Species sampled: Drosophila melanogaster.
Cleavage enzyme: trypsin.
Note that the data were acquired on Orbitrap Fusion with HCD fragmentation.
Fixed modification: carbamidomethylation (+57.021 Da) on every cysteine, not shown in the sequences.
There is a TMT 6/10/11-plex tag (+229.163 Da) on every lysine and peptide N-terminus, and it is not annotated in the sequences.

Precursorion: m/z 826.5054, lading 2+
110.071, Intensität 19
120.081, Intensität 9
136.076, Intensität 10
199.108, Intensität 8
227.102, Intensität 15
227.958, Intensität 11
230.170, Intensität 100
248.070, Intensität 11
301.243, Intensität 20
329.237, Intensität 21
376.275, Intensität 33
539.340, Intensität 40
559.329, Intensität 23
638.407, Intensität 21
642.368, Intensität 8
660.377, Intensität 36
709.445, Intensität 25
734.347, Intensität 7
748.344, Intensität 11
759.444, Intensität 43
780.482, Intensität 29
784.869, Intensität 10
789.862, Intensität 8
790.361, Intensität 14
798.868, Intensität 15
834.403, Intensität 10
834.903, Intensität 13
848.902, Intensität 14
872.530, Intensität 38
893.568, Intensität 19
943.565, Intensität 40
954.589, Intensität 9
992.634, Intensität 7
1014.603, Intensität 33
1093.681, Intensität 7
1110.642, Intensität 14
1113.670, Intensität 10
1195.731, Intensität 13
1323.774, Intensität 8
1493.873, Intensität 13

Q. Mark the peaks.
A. 136.076 immonium Y, 230.170 whole tag, 301.243 a1, 329.237 b1, 376.275 y1, 539.340 y2, 559.329 b3, 638.407 y3, 642.368 b4-H2O, 660.377 b4, 709.445 y4, 759.444 b5, 780.482 y5, 872.530 b6, 893.568 y6, 943.565 b7, 992.634 y7, 1014.603 b8, 1093.681 y8, 1113.670 b9, 1323.774 y10

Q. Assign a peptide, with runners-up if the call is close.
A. VTETVLAAVYK
How sure: 99%

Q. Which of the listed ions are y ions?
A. y1, y2, y3, y4, y5, y6, y7, y8 and y10.

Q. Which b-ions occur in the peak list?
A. b1, b3, b4, b5, b6, b7, b8 and b9.

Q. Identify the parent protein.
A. Fructose-bisphosphate aldolase (Ald1, P07764), residues 205 to 215 (other genes whose proteins hold it: 3).